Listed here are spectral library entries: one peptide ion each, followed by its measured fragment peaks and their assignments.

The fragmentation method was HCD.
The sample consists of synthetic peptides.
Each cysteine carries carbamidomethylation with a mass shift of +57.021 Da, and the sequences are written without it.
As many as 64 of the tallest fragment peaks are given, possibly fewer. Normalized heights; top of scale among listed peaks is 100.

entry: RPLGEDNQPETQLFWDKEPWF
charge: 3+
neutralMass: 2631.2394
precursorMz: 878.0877
ions:
  120.081: 39  # imm(F)
  129.102: 13
  159.092: 24  # imm(W)
  166.086: 19  # y1+
  199.107: 8  # int PE-CO
  211.143: 6  # int PL
  227.103: 22  # int PE
  230.113: 9  # int TQ
  254.161: 12  # b2+
  256.145: 22  # int PW-CO
  284.140: 45  # int PW
  310.139: 14  # int PET-H2O
  328.151: 11  # int PET
  334.155: 6  # y2-H2O+
  335.138: 15
  352.165: 17  # y2+
  367.244: 6  # b3+
  391.694: 10  # b7++
  400.207: 9
  430.208: 7  # int WDK
  438.201: 9
  449.222: 47  # y3+
  455.722: 14  # b8++
  456.213: 21
  553.307: 7  # b5+
  559.251: 25  # int WDKE
  568.769: 7  # b10++
  569.282: 10
  577.271: 9
  578.262: 6  # y4+
  610.286: 10  # b11-H2O++
  610.792: 10  # b11-H2O++ isotope
  618.806: 7
  619.295: 14  # b11++
  628.305: 7
  656.305: 6
  668.335: 21  # b6+
  674.318: 13  # b12-H2O++
  683.323: 11  # b12++
  688.307: 11
  706.324: 35
  731.361: 6
  739.869: 17  # b13++
  782.379: 17  # b7+
  800.399: 8
  813.397: 7  # b14++
  819.404: 11
  821.381: 14  # y6+
  882.440: 24  # a8+
  893.412: 8  # b8-NH3+
  910.438: 100  # b8+
  989.459: 7  # y7-H2O+
  1007.469: 17  # y7+
  1048.510: 7
  1083.515: 13  # b18-H2O++
  1092.523: 27  # b18++
  1102.515: 8
  1136.534: 20  # b10+
  1141.554: 8
  1154.529: 11  # y8+
  1237.579: 9  # b11+
  1365.636: 12  # b12+
  1478.723: 10  # b13+
  1625.800: 6  # b14+
Assignment confidence: secure, 99%